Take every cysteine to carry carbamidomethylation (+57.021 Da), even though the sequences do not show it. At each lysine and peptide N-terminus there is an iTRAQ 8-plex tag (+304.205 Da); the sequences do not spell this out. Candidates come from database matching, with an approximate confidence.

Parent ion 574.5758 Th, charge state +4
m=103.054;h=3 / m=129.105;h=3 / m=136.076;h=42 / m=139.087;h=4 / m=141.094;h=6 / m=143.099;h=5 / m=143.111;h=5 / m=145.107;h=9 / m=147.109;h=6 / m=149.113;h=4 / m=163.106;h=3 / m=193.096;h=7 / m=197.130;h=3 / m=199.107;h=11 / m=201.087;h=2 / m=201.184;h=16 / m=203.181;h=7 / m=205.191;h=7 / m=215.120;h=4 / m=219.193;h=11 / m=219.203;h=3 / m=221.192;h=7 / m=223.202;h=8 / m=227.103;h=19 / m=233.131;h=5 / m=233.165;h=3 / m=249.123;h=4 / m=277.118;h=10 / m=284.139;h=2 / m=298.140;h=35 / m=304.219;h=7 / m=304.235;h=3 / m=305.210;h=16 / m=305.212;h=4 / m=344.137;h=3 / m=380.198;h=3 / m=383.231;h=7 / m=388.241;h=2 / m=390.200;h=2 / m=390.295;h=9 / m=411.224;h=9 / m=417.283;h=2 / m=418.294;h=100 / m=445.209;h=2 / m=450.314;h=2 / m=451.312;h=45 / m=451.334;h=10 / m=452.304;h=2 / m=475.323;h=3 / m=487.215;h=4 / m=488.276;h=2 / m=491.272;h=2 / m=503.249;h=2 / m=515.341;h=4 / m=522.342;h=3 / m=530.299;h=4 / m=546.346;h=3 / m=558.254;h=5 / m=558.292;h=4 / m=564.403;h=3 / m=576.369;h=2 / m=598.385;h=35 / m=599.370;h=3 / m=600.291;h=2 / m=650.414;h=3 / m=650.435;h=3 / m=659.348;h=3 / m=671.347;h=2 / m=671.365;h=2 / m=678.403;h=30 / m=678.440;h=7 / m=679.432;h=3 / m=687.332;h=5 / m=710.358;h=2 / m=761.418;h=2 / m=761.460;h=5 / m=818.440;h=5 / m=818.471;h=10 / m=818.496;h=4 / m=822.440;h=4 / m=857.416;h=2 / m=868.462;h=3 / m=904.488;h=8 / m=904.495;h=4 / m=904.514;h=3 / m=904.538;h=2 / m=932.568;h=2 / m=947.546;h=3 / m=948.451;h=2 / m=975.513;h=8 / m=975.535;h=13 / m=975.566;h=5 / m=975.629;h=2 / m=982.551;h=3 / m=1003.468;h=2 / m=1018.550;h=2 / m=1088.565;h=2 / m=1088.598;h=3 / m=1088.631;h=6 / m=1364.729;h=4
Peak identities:
| m/z | ion |
|---|---|
| 451.31 | y1 |
| 598.39 | y2 |
| 761.46 | y3 |
| 818.47 | y4 |
| 418.29 | b1 |
| 515.34 | b2 |
| 678.40 | b3 |
| 904.51 | b5 |
| 975.54 | b6 |
| 1088.63 | b7 |
| 1364.73 | b9 |
| 390.30 | a1 |
| 650.41 | a3 |
| 947.55 | a6 |
| 199.11 | internal PE-CO |
| 201.09 | internal EA |
| 227.10 | internal PE |
| 249.12 | internal FE-CO |
| 277.12 | internal FE |
| 298.14 | internal PEA |
| 390.20 | internal IFE |
| 411.22 | internal PEAI |
| 487.22 | internal PYPE |
| 558.25 | internal PYPEA |
| 558.29 | internal PEAIF |
| 687.33 | internal PEAIFE |
| 136.08 | Imm-Y |
| 305.21 | cleaved tag |
Suggested sequence: LPYPEAIFEIGYFK - firm
PTMs: only the fixed ones; Molecular formula: C99[13C]14H167N21[15N]2O27; Share of listed intensity explained: 60%; Cleavages seen: 11 of 13; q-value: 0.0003

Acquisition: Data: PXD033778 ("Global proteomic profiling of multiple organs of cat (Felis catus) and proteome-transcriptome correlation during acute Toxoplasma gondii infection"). The sample originates from Felis catus. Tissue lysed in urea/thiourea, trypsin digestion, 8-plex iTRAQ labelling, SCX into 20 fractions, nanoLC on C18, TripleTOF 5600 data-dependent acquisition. Experimental condition: time: 7 days post-infection. The proteins underwent trypsin digestion. Measurements were performed with TripleTOF 5600 as the instrument.